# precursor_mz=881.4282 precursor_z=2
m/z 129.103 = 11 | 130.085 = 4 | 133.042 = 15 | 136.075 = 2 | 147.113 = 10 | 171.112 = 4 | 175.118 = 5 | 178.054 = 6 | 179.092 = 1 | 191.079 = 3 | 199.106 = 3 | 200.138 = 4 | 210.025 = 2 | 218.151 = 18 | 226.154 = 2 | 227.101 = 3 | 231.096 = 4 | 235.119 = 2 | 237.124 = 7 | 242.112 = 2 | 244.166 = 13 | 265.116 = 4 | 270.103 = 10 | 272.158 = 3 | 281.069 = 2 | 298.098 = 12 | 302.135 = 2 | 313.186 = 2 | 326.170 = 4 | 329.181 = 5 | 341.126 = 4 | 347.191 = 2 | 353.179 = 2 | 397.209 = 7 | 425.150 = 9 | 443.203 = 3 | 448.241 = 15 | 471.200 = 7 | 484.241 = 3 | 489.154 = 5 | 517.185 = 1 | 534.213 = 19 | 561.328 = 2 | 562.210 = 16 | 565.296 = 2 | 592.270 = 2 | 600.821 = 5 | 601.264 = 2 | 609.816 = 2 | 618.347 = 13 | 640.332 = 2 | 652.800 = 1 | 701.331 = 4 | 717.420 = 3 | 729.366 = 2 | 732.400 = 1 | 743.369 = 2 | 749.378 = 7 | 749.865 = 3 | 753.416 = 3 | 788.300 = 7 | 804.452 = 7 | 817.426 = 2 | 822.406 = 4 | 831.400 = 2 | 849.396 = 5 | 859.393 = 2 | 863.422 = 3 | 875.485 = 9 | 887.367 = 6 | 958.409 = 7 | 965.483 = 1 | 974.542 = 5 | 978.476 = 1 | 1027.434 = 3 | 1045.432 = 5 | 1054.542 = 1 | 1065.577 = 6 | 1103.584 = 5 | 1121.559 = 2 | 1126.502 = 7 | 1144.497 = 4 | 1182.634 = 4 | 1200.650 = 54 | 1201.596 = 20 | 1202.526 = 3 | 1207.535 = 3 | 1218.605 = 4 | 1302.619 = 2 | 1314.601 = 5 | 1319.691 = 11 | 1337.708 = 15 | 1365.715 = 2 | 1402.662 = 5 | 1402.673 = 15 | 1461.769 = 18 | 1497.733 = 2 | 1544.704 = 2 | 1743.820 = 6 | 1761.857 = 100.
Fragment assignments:
147.113 y1
218.151 y2
347.191 y3
448.241 y4
561.328 y5
618.347 y6
717.420 y7
804.452 y8
875.485 y9
974.542 y10
1103.584 y11
1200.650 y12
600.821 y12++
1337.708 y13
1497.733 y14
749.378 y14++
265.116 b2
425.150 b3
562.210 b4
788.300 b6
887.367 b7
958.409 b8
1045.432 b9
1144.497 b10
601.264 b11++
1314.601 b12
1544.704 b14
129.103 y1-H2O
130.085 y1-NH3
200.138 y2-H2O
329.181 y3-H2O
1182.634 y12-H2O
1319.691 y13-H2O
822.406 y15-NH3++
1027.434 b9-H2O
1126.502 b10-H2O
592.270 b11-H2O++
237.124 a2
534.213 a4
1761.857 precursor
171.112 VA internal
199.106 PE-CO internal
227.101 PE internal
231.096 TE internal
235.119 HP internal
270.103 C[+57.0215]H-CO internal
298.098 C[+57.0215]H internal
302.135 TEA internal
326.170 PEV internal
397.209 PEVA internal
484.241 PEVAS internal
133.042 imm(C(cam))
136.075 imm(Y)
Peptide call: TYC[+57.0215]HPEVASVGITEAK
Confidence: 0.99
Modified residues: carbamidomethylation on C3
Elemental formula: C76H120N20O26S
Matched intensity: 72%
Bonds covered: 14 of 15
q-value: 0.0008
Protein: Dihydrolipoyl dehydrogenase (pdhD, A0ABY3Z8M6)
Position in protein: 345-360
Measured neutral mass: 1760.842 Da
Termini: one end was not made by the enzyme
Order not shown by the fragments: T1-Y2

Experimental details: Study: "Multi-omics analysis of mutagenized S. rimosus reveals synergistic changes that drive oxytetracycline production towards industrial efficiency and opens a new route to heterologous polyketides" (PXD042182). Species: Streptomyces rimosus subsp. rimosus. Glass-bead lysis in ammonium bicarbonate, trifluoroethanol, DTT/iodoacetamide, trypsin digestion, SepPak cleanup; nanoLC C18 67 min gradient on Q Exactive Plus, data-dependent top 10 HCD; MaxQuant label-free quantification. Sample details: material: cells. Protease used: trypsin. Peaks come from MaxQuant's processed lists, in which most multiply charged fragments are given as 1+.